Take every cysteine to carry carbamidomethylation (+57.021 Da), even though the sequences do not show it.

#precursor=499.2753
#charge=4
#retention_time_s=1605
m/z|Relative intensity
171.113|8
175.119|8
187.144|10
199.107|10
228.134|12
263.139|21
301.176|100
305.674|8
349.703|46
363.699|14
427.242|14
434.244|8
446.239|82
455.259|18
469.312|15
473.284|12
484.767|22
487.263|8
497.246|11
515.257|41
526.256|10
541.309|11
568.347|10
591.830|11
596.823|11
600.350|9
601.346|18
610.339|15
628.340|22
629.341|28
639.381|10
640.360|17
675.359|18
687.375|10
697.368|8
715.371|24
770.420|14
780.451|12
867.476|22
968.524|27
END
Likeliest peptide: REQTLSPTITSGLHNIAR
How sure: near certain, 99%
Theoretical neutral mass: 1993.0705 Da | Error: +0.8 ppm | Matched intensity: 48% | Cleavages seen: 11 of 17 | From protein: Protein transport protein Sec31A (SEC31A, O94979)
Assignments:
internal GL	171.113
y1	175.119
internal PT	199.107
internal NI	228.134
y5++	305.674
y12+++	427.242
y8++	434.244
y4	473.284
y9++	484.767
a4	487.263
b4-H2O	497.246
b4	515.257
y10++	541.309
y11++	591.830
a5	600.350
y5	610.339
b5	628.340
y12++	640.360
y13-NH3++	675.359
a6	687.375
b6-H2O	697.368
b6	715.371
y7	780.451
y8	867.476
y9	968.524

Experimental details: Material from Homo sapiens was analysed. Sample conditions: run type: fraction series; strain: Hep3B; material: cells; health: hepatocellular carcinoma; method: Q Exactive, data-dependent LC-MS/MS; fraction: fraction 10. Fragmentation was carried out by HCD.